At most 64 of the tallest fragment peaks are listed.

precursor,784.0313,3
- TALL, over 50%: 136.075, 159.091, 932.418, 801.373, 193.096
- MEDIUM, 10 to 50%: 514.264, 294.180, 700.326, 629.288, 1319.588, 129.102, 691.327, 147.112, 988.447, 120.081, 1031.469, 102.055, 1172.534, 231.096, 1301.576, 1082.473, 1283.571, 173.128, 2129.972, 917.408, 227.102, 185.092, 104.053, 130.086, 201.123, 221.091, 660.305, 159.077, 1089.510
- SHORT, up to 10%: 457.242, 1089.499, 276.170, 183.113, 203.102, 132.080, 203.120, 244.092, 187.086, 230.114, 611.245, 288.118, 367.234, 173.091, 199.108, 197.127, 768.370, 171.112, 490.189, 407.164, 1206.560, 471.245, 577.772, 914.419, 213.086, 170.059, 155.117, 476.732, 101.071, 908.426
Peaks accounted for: 147.112 y1 | 294.180 y2 | 457.242 y3 | 514.264 y4 | 629.288 y5 | 700.326 y6 | 801.373 y7 | 932.418 y8 | 1031.469 y9 | 908.426 y16^2 | 2129.972 y18 | 221.091 b2 | 407.164 b3 | 691.327 b5 | 917.408 b7 | 988.447 b8 | 1089.510 b9 | 1319.588 b11 | 660.305 b11^2 | 129.102 y1-H2O | 130.086 y1-NH3 | 276.170 y2-H2O | 914.419 y8-H2O | 1172.534 b10-H2O | 1301.576 b11-H2O | 193.096 a2 | 173.091 AT internal | 185.092 TT-H2O internal | 199.108 PE-CO internal | 203.102 TT internal | 213.086 TE-H2O internal | 227.102 PE internal | 231.096 TE internal | 244.092 ADG internal | 288.118 TAD internal | 471.245 WQR internal | 101.071 Q immonium | 102.055 E immonium | 104.053 M immonium | 120.081 F immonium | 136.075 Y immonium | 159.091 W immonium
Putative IDs:
  GYWQRPEATTEVMTADGYFK [99%]
Modifications: none
Formula: C106H152N26O33S
Monoisotopic mass: 2349.0736 Da
Mass error: -0.6 ppm
Intensity explained: 84%
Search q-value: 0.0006
Residues whose order the peaks leave open: G1-Y2, P6-E7, T10-E11

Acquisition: Digest: trypsin. Spectrometer: Q Exactive. Processing: isotope clusters collapsed and converted to charge 1; other peaks left as measured.